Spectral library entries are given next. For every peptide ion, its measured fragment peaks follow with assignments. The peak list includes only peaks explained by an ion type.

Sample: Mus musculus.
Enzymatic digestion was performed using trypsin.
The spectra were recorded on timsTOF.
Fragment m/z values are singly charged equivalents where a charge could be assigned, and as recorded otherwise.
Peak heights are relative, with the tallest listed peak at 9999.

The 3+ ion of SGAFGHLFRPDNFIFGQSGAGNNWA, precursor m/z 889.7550
216.098 / 1555 b(3) | 276.134 / 1454 y(2) | 557.242 / 1534 b(6) | 670.337 / 1372 b(7)
973.508 / 1900 b(9) | 1185.576 / 1761 b(11) | 1196.564 / 1305 b(23)(2+) | 1299.623 / 3381 b(12)
1418.693 / 4072 a(13) | 1446.692 / 9999 b(13) | 1531.783 / 1676 a(14) | 1559.780 / 8788 b(14)
1706.844 / 5473 b(15) | 1763.870 / 2264 b(16) | 1891.921 / 2934 b(17) | 2035.983 / 1421 b(19)
Match confidence: 99%